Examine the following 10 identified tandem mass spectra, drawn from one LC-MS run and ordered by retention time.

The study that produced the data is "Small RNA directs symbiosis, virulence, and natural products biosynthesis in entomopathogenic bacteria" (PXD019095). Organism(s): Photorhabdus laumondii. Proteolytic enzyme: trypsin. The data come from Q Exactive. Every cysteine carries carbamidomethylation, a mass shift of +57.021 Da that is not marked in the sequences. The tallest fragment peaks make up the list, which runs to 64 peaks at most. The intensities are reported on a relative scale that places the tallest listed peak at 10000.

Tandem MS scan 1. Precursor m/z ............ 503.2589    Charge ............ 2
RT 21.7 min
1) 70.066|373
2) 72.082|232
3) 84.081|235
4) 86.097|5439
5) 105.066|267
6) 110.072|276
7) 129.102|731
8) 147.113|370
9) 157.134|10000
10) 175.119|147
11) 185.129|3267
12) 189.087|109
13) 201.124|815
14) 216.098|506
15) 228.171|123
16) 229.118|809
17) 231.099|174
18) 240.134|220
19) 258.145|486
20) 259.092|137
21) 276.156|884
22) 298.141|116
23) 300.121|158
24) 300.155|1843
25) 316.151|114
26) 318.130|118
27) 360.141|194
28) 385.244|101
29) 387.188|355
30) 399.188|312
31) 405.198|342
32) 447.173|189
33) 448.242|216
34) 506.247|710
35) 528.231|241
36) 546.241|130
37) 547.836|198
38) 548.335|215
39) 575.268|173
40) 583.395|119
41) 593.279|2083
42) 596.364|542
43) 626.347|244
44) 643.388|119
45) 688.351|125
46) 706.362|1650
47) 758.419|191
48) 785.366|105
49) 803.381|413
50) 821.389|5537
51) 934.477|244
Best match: ALDLSTEEK
Match confidence: 99%
Modifications: none | Molecular formula: C42H72N10O18 | Matched intensity: 89% | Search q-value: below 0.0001 | Source protein: Ribosome-binding ATPase YchF (ychF, A0A6L9JL34)
Fragment ions:
84.081  imm K-NH3
86.097  imm L/I
129.102  y1-H2O
147.113  y1
157.134  a2
185.129  b2
189.087  ST internal
201.124  LS internal
229.118  LD internal
231.099  TE internal
258.145  y2-H2O
259.092  EE internal
276.156  y2
298.141  DLS-H2O internal
300.121  STE-H2O internal
300.155  b3
316.151  DLS internal
318.130  STE internal
360.141  TEE internal
387.188  y3-H2O
405.198  y3
447.173  STEE internal
506.247  y4
575.268  y5-H2O
593.279  y5
688.351  y6-H2O
706.362  y6
803.381  y7-H2O
821.389  y7
934.477  y8

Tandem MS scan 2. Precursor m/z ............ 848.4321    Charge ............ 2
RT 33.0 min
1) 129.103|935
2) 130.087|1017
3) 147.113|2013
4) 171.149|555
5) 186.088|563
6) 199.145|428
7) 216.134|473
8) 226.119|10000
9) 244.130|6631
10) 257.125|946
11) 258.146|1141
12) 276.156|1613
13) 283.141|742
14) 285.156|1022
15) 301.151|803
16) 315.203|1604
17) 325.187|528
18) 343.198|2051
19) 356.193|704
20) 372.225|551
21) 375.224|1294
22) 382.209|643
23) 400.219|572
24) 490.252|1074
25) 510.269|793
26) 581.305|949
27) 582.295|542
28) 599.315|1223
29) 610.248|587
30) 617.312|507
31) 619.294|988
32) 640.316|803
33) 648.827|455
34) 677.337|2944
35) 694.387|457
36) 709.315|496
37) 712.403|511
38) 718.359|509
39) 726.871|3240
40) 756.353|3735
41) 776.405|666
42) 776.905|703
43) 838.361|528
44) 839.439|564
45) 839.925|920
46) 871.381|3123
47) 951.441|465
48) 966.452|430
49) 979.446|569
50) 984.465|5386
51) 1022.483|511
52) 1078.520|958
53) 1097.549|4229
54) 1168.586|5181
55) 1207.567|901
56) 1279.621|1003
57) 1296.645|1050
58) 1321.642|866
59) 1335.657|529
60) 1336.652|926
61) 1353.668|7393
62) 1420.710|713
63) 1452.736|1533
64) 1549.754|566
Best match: GSVVGQAILDHEDVEK
Match confidence: 99%
Modifications: none | Molecular formula: C72H118N20O27 | Matched intensity: 91% | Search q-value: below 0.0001 | Source protein: Aldehyde dehydrogenase family protein (GPY51_05675, A0A6L9JKY3)
Fragment ions:
129.103  y1-H2O
130.087  y1-NH3
147.113  y1
171.149  VV-CO internal
186.088  GQ internal
199.145  VV internal
216.134  a3
226.119  b3-H2O
244.130  b3
257.125  GQA internal
258.146  y2-H2O
276.156  y2
285.156  VGQ internal
315.203  a4
325.187  b4-H2O
343.198  b4
356.193  VGQA internal
372.225  a5
375.224  y3
382.209  b5-H2O
400.219  b5
490.252  y4
510.269  b6-H2O
581.305  b7-H2O
582.295  b7-NH3
599.315  b7
619.294  y5
640.316  y11-NH3 2+
648.827  y11 2+
677.337  y12 2+
694.387  b8-H2O
712.403  b8
718.359  y13-NH3 2+
726.871  y13 2+
756.353  y6
776.405  y14 2+
776.905  y14 2+ 13C
839.925  p-NH3 2+
871.381  y7
966.452  y8-H2O
984.465  y8
1097.549  y9
1168.586  y10
1279.621  y11-NH3
1296.645  y11
1321.642  b13
1335.657  y12-H2O
1353.668  y12
1420.710  b14
1452.736  y13
1549.754  b15

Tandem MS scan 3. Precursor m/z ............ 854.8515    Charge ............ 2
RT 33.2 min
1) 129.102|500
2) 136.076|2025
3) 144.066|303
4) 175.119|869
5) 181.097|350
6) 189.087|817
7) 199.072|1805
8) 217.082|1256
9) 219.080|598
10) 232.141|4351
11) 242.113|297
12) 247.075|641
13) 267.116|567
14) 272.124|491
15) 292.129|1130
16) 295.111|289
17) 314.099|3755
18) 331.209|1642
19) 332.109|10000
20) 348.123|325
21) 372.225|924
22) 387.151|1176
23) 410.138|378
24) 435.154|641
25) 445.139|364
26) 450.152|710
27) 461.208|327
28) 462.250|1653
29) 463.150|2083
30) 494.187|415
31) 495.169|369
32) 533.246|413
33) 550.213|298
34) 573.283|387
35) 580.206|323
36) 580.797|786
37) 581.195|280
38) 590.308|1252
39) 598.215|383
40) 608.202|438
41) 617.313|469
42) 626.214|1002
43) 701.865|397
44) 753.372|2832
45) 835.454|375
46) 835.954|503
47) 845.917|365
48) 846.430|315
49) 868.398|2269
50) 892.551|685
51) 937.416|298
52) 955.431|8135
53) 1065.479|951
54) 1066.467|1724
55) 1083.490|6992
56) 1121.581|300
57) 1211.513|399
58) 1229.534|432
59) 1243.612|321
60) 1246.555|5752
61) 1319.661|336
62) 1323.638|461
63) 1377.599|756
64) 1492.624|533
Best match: DTDMYQSDYQMVGR
Match confidence: 99%
Modifications: none | Molecular formula: C70H105N19O27S2 | Matched intensity: 85% | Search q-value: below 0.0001 | Source protein: LPS-assembly protein LptD (lptD, Q7N8V4)
Fragment ions:
136.076  imm Y
175.119  y1
189.087  a2
199.072  b2-H2O
217.082  b2
219.080  DM-CO internal
232.141  y2
247.075  DM internal
267.116  MY-CO internal
292.129  YQ internal
295.111  MY internal
314.099  b3-H2O
331.209  y3
332.109  b3
348.123  TDM internal
410.138  DMY internal
435.154  a4
445.139  b4-H2O
462.250  y4
463.150  b4
494.187  YQSD internal
533.246  y9-H2O 2+
573.283  y5-NH3
590.308  y5
598.215  a5
608.202  b5-H2O
626.214  b5
753.372  y6
868.398  y7
937.416  y8-H2O
955.431  y8
1065.479  y9-H2O
1066.467  y9-NH3
1083.490  y9
1229.534  y10-NH3
1246.555  y10
1377.599  y11
1492.624  y12

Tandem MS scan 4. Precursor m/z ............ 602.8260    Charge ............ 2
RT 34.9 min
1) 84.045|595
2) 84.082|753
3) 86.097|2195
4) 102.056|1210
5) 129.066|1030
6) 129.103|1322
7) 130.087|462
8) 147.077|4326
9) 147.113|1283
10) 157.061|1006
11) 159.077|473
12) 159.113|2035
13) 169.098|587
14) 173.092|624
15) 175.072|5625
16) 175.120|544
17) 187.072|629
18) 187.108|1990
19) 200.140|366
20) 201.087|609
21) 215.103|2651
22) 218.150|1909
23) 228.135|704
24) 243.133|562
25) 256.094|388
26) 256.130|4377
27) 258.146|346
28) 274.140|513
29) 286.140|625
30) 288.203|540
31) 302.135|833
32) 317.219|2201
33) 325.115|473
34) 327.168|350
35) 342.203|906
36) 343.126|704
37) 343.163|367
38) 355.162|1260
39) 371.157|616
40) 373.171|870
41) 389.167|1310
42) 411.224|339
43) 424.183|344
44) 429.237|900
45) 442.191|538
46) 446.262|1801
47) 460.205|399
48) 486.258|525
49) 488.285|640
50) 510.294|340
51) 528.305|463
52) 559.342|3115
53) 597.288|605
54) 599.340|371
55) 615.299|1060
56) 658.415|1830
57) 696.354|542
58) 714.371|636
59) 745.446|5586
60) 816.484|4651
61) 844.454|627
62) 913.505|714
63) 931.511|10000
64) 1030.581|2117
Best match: SSVDASVLEVAK
Match confidence: 99%
Modifications: none | Molecular formula: C51H89N13O20 | Matched intensity: 84% | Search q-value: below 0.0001 | Source protein: RNA chaperone ProQ (proQ, Q7N3N2)
Fragment ions:
84.045  imm E-H2O
84.082  imm K-NH3
86.097  imm L/I
102.056  imm E
129.103  y1-H2O
130.087  y1-NH3
147.077  a2
147.113  y1
157.061  b2-H2O
159.077  AS internal
159.113  SV-CO internal
169.098  SV-H2O internal
175.072  b2
187.072  DA internal
187.108  SV internal
200.140  y2-H2O
215.103  VD internal
218.150  y2
243.133  LE internal
256.130  b3-H2O
258.146  ASV internal
274.140  b3
286.140  VDA internal
302.135  SVD internal
317.219  y3
342.203  VLE internal
371.157  b4-H2O
373.171  SVDA internal
389.167  b4
429.237  y4-NH3
442.191  b5-H2O
446.262  y4
460.205  b5
559.342  y5
658.415  y6
745.446  y7
816.484  y8
913.505  y9-H2O
931.511  y9
1030.581  y10

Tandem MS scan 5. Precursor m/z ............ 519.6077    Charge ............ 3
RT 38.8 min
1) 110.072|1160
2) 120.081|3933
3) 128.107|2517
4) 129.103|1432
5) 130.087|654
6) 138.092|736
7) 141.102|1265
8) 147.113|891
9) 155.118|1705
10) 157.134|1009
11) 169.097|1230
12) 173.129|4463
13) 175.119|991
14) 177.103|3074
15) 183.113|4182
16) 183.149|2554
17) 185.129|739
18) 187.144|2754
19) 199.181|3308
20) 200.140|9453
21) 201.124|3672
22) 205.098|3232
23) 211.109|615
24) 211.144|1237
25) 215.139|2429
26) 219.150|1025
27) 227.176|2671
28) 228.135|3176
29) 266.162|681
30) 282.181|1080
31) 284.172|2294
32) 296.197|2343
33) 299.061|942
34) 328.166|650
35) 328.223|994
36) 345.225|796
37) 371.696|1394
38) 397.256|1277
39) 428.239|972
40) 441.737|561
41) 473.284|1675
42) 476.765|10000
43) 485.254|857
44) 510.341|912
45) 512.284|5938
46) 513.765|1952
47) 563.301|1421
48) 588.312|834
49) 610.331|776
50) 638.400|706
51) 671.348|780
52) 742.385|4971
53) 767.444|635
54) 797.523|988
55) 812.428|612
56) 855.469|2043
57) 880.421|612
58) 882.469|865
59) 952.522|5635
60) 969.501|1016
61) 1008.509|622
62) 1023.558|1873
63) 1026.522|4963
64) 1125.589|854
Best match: NLGFVGSDEQILHK
Match confidence: 99%
Modifications: none | Molecular formula: C69H109N19O22 | Matched intensity: 32% | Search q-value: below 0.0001 | Source protein: N-succinylarginine dihydrolase (astB, Q7N2H0)
Fragment ions:
110.072  imm H
120.081  imm F
129.103  y1-H2O
130.087  y1-NH3
147.113  y1
200.140  a2
211.109  b2-NH3
228.135  b2
266.162  y2-H2O
284.172  y2
397.256  y3
441.737  y7 2+
485.254  y8 2+
510.341  y4
513.765  y9 2+
563.301  y10 2+
588.312  b6
638.400  y5
767.444  y6
882.469  y7
969.501  y8
1008.509  y9-H2O
1026.522  y9
1125.589  y10

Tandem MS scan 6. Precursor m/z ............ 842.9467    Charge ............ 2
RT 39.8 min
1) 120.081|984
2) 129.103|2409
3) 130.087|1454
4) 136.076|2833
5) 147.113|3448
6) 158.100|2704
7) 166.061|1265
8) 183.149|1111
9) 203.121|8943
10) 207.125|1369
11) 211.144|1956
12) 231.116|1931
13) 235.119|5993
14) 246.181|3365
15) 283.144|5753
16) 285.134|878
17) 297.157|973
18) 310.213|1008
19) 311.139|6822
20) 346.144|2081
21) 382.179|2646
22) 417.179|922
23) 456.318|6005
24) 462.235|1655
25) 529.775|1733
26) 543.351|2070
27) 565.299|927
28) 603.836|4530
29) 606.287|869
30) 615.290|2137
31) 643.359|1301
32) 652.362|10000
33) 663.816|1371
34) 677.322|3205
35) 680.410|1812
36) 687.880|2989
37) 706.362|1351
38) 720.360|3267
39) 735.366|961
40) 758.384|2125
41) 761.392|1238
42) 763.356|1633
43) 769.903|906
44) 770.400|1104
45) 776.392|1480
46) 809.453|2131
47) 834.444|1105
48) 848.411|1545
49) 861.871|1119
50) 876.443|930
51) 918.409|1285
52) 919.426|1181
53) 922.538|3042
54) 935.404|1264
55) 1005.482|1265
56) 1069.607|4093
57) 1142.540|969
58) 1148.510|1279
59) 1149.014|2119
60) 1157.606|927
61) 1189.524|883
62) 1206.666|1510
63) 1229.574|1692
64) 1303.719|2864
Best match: YFAPHFIEHSPLVK
Match confidence: 99%
Modifications: none | Molecular formula: C83H117N19O19 | Matched intensity: 68% | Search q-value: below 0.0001 | Source protein: Polyketide cyclase (GPY51_03975, A0A6L9JJG7)
Fragment ions:
120.081  imm F
129.103  y1-H2O
130.087  y1-NH3
136.076  imm Y
147.113  y1
183.149  PL-CO internal
207.125  PH-CO internal
211.144  PL internal
235.119  PH internal
246.181  y2
283.144  a2
285.134  HF internal
310.213  PLV internal
311.139  b2
382.179  b3
456.318  y4
543.351  y5
603.836  y10 2+
606.287  b10-H2O 2+
615.290  b10 2+
643.359  y11-H2O 2+
652.362  y11 2+
663.816  b11 2+
680.410  y6
687.880  y12 2+
720.360  b12 2+
735.366  a6
763.356  b6
809.453  y7
876.443  b7
922.538  y8
1005.482  b8
1069.607  y9
1142.540  b9
1206.666  y10
1229.574  b10
1303.719  y11
Likely interfering peptide: MVDALQFHEEHGDVCPAQWEK (3+, m/z 842.71): b2 231.116, b3 346.144, b4 417.179, y3 462.235, y6 758.384, y7 918.409, y10 1189.524

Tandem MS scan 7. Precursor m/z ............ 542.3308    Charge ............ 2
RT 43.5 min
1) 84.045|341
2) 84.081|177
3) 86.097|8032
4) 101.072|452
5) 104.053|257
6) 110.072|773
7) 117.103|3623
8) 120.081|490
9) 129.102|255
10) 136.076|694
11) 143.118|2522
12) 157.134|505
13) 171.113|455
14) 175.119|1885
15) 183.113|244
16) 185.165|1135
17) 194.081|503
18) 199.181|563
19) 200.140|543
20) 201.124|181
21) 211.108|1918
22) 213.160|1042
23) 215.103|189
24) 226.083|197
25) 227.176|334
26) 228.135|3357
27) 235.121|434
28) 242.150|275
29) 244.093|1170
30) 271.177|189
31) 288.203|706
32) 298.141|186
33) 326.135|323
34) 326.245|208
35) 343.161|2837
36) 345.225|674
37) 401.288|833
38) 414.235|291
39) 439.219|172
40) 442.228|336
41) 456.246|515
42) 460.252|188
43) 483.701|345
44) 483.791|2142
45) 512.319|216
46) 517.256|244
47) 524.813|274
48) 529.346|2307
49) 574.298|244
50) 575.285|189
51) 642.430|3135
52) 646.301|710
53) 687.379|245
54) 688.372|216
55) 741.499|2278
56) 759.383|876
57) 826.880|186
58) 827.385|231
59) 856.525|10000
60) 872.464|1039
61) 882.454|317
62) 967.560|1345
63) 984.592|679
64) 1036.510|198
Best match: VQDVIQIIR
Match confidence: 99%
Modifications: none | Molecular formula: C48H86N14O14 | Matched intensity: 70% | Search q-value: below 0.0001 | Source protein: Valine--pyruvate transaminase (GPY51_07985, A0A6L9JPZ8)
Fragment ions:
84.045  imm Q-NH3
86.097  imm L/I
101.072  imm Q
175.119  y1
199.181  II-CO internal
200.140  a2
211.108  b2-NH3
215.103  DV internal
227.176  II internal
228.135  b2
242.150  IQ internal
244.093  QD internal
271.177  y2-NH3
288.203  y2
326.135  b3-NH3
343.161  b3
401.288  y3
414.235  a4
442.228  b4
456.246  QDVI internal
483.791  y8-H2O 2+
512.319  y4-NH3
529.346  y4
642.430  y5
741.499  y6
856.525  y7
967.560  y8-NH3
984.592  y8
Likely interfering peptide: LVIIEMNPR (2+, m/z 542.81): b2 213.160, b3 326.245, y4 517.256, y5 646.301, y6 759.383, y7 872.464

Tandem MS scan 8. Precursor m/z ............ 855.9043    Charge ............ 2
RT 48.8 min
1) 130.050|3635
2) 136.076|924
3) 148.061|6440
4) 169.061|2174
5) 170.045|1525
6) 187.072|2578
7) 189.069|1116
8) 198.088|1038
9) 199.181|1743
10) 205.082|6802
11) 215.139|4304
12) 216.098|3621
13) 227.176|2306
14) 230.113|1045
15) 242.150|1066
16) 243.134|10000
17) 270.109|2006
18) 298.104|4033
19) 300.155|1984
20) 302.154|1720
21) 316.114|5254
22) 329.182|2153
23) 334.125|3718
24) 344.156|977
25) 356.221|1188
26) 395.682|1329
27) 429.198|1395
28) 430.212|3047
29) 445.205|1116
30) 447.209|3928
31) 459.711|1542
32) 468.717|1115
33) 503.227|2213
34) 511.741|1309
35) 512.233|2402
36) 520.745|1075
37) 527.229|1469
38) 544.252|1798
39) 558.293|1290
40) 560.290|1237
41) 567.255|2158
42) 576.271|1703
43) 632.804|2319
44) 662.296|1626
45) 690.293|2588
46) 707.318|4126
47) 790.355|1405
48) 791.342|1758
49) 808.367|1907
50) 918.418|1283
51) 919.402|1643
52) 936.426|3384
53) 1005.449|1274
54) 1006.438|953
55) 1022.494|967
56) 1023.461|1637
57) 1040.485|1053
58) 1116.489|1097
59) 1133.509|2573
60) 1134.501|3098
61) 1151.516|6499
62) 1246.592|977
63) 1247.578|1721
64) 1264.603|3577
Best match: MGIQNYTQSQILEGE
Match confidence: 85%
Runners-up: GMIQNYTQSQILEGE - 15%
These differ by one swap of neighbours.
Modifications: none | Molecular formula: C72H115N19O27S | Matched intensity: 78% | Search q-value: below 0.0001 | Source protein: Bacterioferritin (GPY51_20890, A0A6L9JWA3)
Fragment ions (first sequence):
130.050  y1-H2O
136.076  imm Y
148.061  y1
187.072  y2-H2O
189.069  b2
198.088  QS-H2O internal
199.181  IL-CO internal
205.082  y2
215.139  LE-CO internal
216.098  QS internal
227.176  IL internal
230.113  TQ internal
242.150  IQ internal
243.134  LE internal
300.155  LEG internal
302.154  b3
316.114  y3-H2O
329.182  SQI internal
334.125  y3
344.156  QSQ internal
356.221  ILE internal
429.198  y4-H2O
430.212  b4
445.205  TQSQ internal
447.209  y4
527.229  b5-NH3
544.252  b5
560.290  y5
690.293  b6-NH3
707.318  b6
790.355  b7-H2O
791.342  b7-NH3
808.367  b7
918.418  b8-H2O
919.402  b8-NH3
936.426  b8
1005.449  b9-H2O
1006.438  b9-NH3
1023.461  b9
1133.509  b10-H2O
1134.501  b10-H2O 13C
1151.516  b10
1246.592  b11-H2O
1247.578  b11-NH3
1264.603  b11

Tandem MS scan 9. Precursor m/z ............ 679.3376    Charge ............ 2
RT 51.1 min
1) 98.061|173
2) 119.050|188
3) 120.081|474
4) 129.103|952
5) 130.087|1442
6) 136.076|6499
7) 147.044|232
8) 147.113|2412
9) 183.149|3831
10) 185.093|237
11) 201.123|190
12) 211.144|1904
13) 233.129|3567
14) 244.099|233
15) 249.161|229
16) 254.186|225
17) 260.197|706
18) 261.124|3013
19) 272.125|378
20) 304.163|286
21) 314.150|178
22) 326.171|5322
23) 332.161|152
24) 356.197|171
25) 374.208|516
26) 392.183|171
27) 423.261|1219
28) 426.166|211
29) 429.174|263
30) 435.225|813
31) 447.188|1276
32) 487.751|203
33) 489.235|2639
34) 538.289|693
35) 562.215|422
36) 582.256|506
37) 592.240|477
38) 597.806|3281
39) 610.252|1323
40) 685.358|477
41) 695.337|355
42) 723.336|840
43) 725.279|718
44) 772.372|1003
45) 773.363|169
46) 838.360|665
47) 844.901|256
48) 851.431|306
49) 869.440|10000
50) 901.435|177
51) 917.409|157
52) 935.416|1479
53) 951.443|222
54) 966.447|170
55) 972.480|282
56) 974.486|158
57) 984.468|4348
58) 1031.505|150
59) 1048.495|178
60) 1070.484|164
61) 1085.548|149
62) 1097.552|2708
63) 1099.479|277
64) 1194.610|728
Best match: YPLDPSFDYIK
Match confidence: 99%
Modifications: none | Molecular formula: C66H92N12O19 | Matched intensity: 88% | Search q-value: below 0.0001 | Source protein: Signal peptidase I (lepB, A0A6L9JRV7)
Fragment ions:
120.081  imm F
129.103  y1-H2O
130.087  y1-NH3
136.076  imm Y
147.113  y1
183.149  PL-CO internal
185.093  PS internal
211.144  PL internal
233.129  a2
260.197  y2
261.124  b2
314.150  PSF-H2O internal
326.171  PLD internal
332.161  PSF internal
356.197  b3-H2O
374.208  b3
392.183  DYI internal
423.261  y3
426.166  FDY internal
435.225  y7 2+
447.188  DPSF internal
489.235  b4
538.289  y4
597.806  y10 2+
610.252  PSFDY internal
685.358  y5
723.336  PSFDYI internal
851.431  y7-H2O
869.440  y7
917.409  b8-H2O
935.416  b8
984.468  y8
1097.552  y9
1194.610  y10

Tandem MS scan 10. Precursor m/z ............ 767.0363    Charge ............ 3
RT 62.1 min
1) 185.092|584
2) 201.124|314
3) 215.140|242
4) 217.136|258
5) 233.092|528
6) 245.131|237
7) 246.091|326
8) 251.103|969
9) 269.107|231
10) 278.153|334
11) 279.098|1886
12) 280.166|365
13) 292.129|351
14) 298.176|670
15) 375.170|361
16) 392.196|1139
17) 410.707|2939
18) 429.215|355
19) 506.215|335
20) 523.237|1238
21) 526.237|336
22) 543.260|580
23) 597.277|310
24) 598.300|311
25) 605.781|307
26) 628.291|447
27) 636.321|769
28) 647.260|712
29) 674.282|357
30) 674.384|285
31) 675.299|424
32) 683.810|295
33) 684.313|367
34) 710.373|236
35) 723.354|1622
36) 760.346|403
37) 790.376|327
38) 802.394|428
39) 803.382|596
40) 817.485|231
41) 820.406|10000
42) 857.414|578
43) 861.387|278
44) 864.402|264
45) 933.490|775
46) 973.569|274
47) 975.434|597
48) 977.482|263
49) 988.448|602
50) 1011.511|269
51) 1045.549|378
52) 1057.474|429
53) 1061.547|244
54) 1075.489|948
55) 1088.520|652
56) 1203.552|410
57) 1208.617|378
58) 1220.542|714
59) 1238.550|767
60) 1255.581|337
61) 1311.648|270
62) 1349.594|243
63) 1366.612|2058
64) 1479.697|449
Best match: YDINTIHMSYQIPSIMNMK
Match confidence: 99%
Modifications: none | Molecular formula: C101H159N25O30S3 | Matched intensity: 78% | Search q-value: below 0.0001 | Source protein: Porin (GPY51_15790, A0A6L9JQD4)
Fragment ions:
185.092  PS internal
201.124  SI internal
215.140  TI internal
217.136  IM-CO internal
245.131  IM internal
246.091  MN internal
251.103  a2
269.107  HM internal
278.153  y2
279.098  b2
280.166  IPS-H2O internal
292.129  YQ internal
298.176  IPS internal
375.170  y3-NH3
410.707  y7 2+
429.215  b7 2+
523.237  y4
543.260  PSIMN internal
636.321  y5
675.299  b11-NH3 2+
683.810  b11 2+
684.313  b11 2+ 13C
723.354  y6
790.376  y13 2+
802.394  y7-H2O
803.382  y7-NH3
820.406  y7
857.414  b7
933.490  y8
988.448  b8
1057.474  b9-H2O
1061.547  y9
1075.489  b9
1220.542  b10-H2O
1238.550  b10
1311.648  y11
1349.594  b11-NH3
1366.612  b11
1479.697  b12